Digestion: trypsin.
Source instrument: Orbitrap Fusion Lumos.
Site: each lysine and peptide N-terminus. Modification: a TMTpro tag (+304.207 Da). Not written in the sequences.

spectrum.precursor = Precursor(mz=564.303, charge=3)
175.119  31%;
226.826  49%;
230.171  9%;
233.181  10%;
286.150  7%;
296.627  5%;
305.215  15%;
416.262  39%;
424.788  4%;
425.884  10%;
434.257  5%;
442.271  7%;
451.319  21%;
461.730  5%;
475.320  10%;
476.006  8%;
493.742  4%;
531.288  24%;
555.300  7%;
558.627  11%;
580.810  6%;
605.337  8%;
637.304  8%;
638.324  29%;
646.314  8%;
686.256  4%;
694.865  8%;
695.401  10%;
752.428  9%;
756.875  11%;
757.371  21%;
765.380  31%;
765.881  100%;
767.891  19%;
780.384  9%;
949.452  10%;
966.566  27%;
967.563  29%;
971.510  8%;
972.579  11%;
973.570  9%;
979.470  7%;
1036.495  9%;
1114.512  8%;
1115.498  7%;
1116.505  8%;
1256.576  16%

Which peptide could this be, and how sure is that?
{"LGYGGHRDDLQR": 0.99}

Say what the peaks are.
416.262 -> y(3), 175.119 -> y(1), 638.324 -> b(9)^2+, 531.288 -> y(4), 1256.576 -> y(11)-NH3, 305.215 -> whole tag, 558.627 -> precursor-NH3^3+, 475.320 -> b(2), 695.401 -> b(4), 1036.495 -> y(9)-NH3, 752.428 -> b(5), 694.865 -> b(10)^2+, 637.304 -> y(11)^2+, 646.314 -> y(5), 979.470 -> y(8)-NH3, 286.150 -> y(2)-NH3, 580.810 -> b(8)^2+, 461.730 -> y(7)-NH3^2+